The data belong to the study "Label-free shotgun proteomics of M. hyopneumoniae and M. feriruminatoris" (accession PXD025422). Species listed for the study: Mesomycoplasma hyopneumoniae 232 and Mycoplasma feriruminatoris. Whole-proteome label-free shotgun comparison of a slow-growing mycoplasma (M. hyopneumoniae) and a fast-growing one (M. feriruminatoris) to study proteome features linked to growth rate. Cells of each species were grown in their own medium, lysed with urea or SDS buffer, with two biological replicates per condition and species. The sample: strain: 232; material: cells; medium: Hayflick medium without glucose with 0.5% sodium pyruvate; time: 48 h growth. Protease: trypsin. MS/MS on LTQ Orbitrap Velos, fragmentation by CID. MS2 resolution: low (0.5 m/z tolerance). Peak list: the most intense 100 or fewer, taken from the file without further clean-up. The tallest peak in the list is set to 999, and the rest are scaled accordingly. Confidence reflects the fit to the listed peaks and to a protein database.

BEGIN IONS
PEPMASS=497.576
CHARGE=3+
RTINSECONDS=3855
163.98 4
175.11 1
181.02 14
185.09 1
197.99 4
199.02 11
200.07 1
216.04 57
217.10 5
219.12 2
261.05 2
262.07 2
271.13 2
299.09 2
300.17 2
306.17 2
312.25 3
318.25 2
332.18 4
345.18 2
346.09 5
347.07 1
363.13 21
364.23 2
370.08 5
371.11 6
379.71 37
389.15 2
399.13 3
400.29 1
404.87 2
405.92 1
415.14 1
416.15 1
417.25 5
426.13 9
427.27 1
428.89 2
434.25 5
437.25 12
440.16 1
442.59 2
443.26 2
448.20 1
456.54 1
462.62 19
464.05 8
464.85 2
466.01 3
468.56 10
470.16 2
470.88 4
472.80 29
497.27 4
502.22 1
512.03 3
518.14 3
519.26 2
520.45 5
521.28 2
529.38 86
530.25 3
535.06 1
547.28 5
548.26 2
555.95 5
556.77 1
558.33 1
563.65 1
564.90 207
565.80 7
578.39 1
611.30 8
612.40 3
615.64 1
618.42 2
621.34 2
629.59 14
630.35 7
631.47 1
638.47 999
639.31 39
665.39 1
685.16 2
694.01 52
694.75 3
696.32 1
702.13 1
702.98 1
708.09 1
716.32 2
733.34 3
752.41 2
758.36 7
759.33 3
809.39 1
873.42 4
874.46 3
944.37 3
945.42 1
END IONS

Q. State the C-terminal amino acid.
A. That is arginine (R).

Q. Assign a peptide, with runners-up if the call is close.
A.
  SQFALADFNANHR, almost certain, 99%

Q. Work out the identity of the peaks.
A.
216.04  b2
363.13  b3
364.23  b3+i
379.71  y6^2
472.80  y8^2
529.38  y9^2
564.90  y10^2
638.47  y11^2